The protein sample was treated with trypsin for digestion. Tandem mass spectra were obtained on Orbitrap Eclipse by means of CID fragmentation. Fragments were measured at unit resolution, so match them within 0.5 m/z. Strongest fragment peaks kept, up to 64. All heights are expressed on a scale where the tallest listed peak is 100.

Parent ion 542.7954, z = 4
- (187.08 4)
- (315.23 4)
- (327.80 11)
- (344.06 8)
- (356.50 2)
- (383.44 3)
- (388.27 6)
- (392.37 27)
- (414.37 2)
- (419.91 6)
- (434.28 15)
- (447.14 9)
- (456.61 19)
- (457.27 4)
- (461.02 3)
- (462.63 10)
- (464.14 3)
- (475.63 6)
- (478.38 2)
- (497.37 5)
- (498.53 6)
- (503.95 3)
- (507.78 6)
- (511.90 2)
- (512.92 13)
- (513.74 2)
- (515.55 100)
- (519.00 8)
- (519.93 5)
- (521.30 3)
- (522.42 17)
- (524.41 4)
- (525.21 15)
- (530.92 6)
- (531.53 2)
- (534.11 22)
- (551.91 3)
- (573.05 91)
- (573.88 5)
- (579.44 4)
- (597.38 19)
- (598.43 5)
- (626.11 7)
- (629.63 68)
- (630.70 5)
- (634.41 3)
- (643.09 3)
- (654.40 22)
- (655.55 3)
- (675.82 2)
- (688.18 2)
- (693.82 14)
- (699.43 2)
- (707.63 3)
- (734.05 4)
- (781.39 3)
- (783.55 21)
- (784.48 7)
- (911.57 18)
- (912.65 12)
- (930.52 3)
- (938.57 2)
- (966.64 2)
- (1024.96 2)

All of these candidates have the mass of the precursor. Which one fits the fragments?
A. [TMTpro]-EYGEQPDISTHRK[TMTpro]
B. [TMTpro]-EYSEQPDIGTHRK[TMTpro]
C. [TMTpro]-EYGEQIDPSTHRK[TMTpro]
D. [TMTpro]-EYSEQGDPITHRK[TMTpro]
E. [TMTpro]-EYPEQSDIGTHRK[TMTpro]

C fits best. The counts of b and y ions that match are 13 for A, 6 for B, 16 for C, 6 for D and 6 for E.

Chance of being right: 99%
Peak annotations: 515.55 (y6++), 573.05 (y7++), 629.63 (y8++), 693.82 (y9++), 462.63 (y9+++), 434.28 (b1), 597.38 (b2), 654.40 (b3), 327.80 (b3++), 783.55 (b4), 392.37 (b4++), 911.57 (b5), 512.92 (b6++), 781.39 (b11++), 519.00 (y11-H2O+++ or y11-NH3+++), 598.43 (b2 isotope), 655.55 (b3 isotope), 784.48 (b4 isotope), 912.65 (b5 isotope)